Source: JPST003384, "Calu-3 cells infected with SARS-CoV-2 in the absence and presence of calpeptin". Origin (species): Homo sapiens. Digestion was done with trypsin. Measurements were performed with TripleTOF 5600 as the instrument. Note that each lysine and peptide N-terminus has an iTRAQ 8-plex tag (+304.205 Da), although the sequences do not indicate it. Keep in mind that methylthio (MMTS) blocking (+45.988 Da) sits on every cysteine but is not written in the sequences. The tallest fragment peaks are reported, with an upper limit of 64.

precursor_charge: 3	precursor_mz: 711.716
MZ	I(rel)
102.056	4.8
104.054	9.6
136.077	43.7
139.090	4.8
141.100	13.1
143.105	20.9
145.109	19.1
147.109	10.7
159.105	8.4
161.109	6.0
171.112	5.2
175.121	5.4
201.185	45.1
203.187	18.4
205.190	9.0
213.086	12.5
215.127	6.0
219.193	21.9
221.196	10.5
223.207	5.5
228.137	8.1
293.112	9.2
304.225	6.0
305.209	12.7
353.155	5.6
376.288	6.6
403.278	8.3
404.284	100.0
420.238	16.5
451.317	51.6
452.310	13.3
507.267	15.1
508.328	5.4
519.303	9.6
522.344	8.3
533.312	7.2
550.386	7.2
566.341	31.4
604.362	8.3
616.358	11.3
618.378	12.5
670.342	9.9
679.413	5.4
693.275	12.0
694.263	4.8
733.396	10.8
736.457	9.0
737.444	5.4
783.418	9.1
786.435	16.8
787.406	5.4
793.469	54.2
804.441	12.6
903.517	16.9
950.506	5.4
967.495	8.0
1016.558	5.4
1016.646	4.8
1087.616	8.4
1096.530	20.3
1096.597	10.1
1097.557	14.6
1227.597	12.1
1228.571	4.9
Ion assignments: y1 +K at 451.317 | y2 +D at 566.341 | y4 +GL at 736.457 | y5 +G at 793.469 | y7++ +MI at 519.303 | b1 +V at 404.284 | b3 +PD at 616.358 | b5 +ST at 804.441 | b6 +Y at 967.495 | b7 +E at 1096.530 | b8 +M at 1227.597 | b5-H2O at 786.435 | a1 at 376.288 | int(IG) at 171.112 | int(PD) at 213.086 | int(YE) at 293.112 | int(PDSTYE) at 693.275 | immonium E at 102.056 | immonium M at 104.054 | immonium Y at 136.077
Candidates:
- VPDSTYEMIGGLDK (near certain, 99%)
Chemical formula: C80[13C]14H153N21[15N]2O30S
Share of listed intensity explained: 49%
Cleavages seen: 10 of 13
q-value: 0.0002
Protein match: 26S proteasome regulatory subunit 8 (PSMC5, P62195)